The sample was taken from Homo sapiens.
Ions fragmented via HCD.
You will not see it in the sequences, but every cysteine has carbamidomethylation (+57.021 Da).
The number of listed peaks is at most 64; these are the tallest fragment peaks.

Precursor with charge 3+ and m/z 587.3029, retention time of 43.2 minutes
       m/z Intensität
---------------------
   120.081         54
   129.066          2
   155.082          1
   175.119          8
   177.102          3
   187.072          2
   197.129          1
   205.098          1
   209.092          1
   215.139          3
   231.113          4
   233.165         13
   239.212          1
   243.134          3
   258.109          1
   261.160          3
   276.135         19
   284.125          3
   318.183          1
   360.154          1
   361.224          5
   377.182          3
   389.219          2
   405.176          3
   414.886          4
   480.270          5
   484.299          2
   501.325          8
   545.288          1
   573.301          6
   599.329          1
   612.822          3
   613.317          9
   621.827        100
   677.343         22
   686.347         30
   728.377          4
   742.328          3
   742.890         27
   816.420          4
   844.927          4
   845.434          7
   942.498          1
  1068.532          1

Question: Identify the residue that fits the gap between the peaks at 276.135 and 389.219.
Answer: A residue mass of 113.084, that of leucine or isoleucine (L/I), matches the observed gap of 113.084.

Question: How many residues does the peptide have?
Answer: It has 16 residues.

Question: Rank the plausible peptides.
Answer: AGFIEPGETIEDAVRR [99%]

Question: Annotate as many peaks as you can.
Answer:
y1	175.119
y4	501.325
y8++	480.270
y10++	573.301
y11++	621.827
y12++	686.347
y13++	742.890
y14++	816.420
y15++	844.927
b2	129.066
b3	276.135
b4	389.219
y4-NH3	484.299
y5-NH3	599.329
y6-NH3	728.377
y8-NH3	942.498
y11-H2O++	612.822
y11-NH3++	613.317
y12-H2O++	677.343
a4	361.224
int(PG)	155.082
int(GF-CO)	177.102
int(GE)	187.072
int(TI-H2O)	197.129
int(GF)	205.098
int(TI)	215.139
int(FI-CO)	233.165
int(IE)	243.134
int(FI)	261.160
int(EPG)	284.125
int(GFI)	318.183
Imm-F	120.081
y15++ M+1	845.434